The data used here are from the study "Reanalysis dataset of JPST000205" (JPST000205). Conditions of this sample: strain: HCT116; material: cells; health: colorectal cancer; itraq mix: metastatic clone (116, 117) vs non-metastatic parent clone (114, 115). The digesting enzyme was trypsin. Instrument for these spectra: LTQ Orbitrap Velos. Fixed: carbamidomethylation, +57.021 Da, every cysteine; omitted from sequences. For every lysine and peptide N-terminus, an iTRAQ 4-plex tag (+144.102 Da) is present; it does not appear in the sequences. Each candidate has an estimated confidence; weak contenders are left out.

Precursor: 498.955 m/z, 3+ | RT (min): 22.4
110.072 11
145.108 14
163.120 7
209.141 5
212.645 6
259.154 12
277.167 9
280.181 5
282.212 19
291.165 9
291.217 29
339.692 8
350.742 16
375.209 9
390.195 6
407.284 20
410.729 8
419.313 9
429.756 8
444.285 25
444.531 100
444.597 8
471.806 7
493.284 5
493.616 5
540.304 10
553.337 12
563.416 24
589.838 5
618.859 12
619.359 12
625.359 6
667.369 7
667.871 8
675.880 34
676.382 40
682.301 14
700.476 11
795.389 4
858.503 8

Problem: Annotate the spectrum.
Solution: Imm-H 110.072, cleaved tag 145.108, b1 259.154, y2^2 282.212, y1 291.217, y3^2 350.742, b2 390.195, y4^2 407.284, y5^2 471.806, precursor-NH3^3 493.284, precursor-NH3^3 isotope 493.616, y6^2 553.337, y2 563.416, y7^2 618.859, y7^2 isotope 619.359, b4 682.301, y3 700.476, b5 795.389

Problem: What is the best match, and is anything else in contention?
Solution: NMYELHKK - near certain

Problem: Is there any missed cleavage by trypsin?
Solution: 1 altogether: after K7.

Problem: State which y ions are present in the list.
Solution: y1, y2, y3, y4, y5, y6 and y7.

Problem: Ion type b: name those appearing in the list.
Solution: b1, b2, b4 and b5.

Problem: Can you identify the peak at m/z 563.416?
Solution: You are looking at y2 at m/z 563.416, which corresponds to the last 2 residues (KK), charge 1+.